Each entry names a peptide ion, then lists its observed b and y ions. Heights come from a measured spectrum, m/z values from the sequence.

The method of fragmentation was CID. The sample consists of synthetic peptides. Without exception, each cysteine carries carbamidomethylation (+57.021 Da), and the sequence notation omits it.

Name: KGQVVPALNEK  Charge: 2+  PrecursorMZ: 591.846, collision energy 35
186.124	4	b2
256.663	2	b5^2
276.155	4	y2
314.182	4	b3
336.190	2	y6^2
385.724	3	y7^2
390.198	15	y3
397.250	6	b8^2
413.251	10	b4
435.258	4	y8^2
454.272	3	b9^2
499.287	8	y9^2
503.282	7	y4
512.319	52	b5
518.793	9	b10^2
527.798	27	y10^2
574.320	72	y5
609.372	4	b6
671.372	100	y6
680.409	7	b7
770.441	40	y7
793.493	16	b8
869.509	19	y8
907.536	13	b9
997.568	4	y9
1036.579	17	b10
1054.589	56	y10

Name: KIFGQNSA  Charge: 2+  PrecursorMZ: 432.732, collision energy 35
177.087	8	y2
242.186	23	b2
291.130	22	y3
344.692	2	b6^2
388.208	100	b7^2
389.255	41	b3
419.188	3	y4
446.276	4	b4
476.210	33	y5
574.335	39	b5
623.278	40	y6
688.378	19	b6
775.410	22	b7

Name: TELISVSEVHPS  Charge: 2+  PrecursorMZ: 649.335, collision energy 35
203.103	7	y2
231.098	16	b2
340.162	19	y3
344.182	33	b3
439.230	15	y4
457.266	26	b4
477.748	1	y9^2
534.290	59	y10^2
544.298	10	b5
548.288	1	b10^2
568.273	28	y5
596.814	3	b11^2
598.812	5	y11^2
643.366	1	b6
655.305	25	y6
730.398	7	b7
754.373	22	y7
841.405	100	y8
859.441	5	b8
954.489	25	y9
958.509	10	b9
1067.573	23	y10
1095.568	14	b10

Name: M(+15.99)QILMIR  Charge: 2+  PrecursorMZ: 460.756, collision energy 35
175.119	13	y1
276.101	41	b2
288.203	26	y2
387.239	3	y6^2
389.185	50	b3
419.243	41	y3
502.269	14	b4
532.328	100	y4
633.310	6	b5
645.412	84	y5
746.394	8	b6
773.470	7	y6

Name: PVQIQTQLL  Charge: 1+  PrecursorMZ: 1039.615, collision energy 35
325.187	12	b3
438.271	13	b4
566.330	30	b5
602.351	6	y5
667.377	16	b6
715.435	4	y6
795.436	49	b7
843.493	3	y7
908.520	100	b8

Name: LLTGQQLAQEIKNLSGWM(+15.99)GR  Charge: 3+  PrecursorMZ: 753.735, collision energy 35
227.175	2	b2
328.223	1	b3
379.176	2	y3
513.303	1	b5
532.769	8	y9^2
565.255	7	y4
589.311	6	y10^2
622.277	24	y5
641.362	2	b6
653.832	6	y11^2
709.309	35	y6
717.862	7	y12^2
719.407	14	b13^2
775.949	14	b14^2
809.922	11	y14^2
819.465	11	b15^2
822.393	3	y7
825.483	1	b8
847.975	2	b16^2
873.951	12	y15^2
936.436	7	y8
937.981	8	y16^2
953.541	1	b9
966.491	23	y17^2
1014.533	3	b18^2
1017.015	100	y18^2
1064.531	4	y9
1073.557	2	y19^2
1082.584	2	b10
1177.615	2	y10
1195.668	4	b11

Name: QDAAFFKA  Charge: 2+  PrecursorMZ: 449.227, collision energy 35
218.150	24	y2
244.093	11	b2
292.166	2	y5^2
315.130	6	b3
327.684	4	y6^2
365.218	100	y3
385.198	2	y7^2
386.167	6	b4
404.703	11	b7^2
512.287	99	y4
533.235	4	b5
583.324	23	y5
654.361	23	y6
680.304	12	b6
769.388	4	y7